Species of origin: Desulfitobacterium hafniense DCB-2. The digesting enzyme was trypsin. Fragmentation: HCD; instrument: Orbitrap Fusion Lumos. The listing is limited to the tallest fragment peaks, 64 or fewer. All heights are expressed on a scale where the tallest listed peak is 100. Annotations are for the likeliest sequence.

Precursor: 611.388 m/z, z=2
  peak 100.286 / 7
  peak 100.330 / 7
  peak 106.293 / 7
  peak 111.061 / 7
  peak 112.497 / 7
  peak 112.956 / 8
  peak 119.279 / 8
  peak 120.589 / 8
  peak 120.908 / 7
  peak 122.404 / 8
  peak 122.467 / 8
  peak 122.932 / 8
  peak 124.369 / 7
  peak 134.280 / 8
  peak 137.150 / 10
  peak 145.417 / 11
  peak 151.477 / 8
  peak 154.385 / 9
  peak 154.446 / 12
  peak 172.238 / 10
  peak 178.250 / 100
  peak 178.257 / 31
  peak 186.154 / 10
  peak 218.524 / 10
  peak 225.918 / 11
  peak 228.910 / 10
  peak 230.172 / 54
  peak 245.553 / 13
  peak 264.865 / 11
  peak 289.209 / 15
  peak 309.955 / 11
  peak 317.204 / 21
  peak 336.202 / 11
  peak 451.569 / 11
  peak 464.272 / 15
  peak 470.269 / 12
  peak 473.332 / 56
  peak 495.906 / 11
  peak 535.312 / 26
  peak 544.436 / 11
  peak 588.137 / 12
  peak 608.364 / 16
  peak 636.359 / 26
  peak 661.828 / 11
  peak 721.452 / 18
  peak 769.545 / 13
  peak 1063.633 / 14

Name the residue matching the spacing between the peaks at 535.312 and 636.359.
The observed gap, 101.047, agrees with the residue mass of threonine (T), 101.048.

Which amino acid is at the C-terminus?
Lysine, i.e. K.

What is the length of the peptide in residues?
Its length is 7 residues.

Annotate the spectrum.
y2 (473.332), b1 (317.204), b2 (464.272), b3 (535.312), b4 (636.359), a1 (289.209), a4 (608.364), cleaved tag (230.172)

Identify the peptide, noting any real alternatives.
(tmt)-SFATLPK(tmt)
Match probability: 95%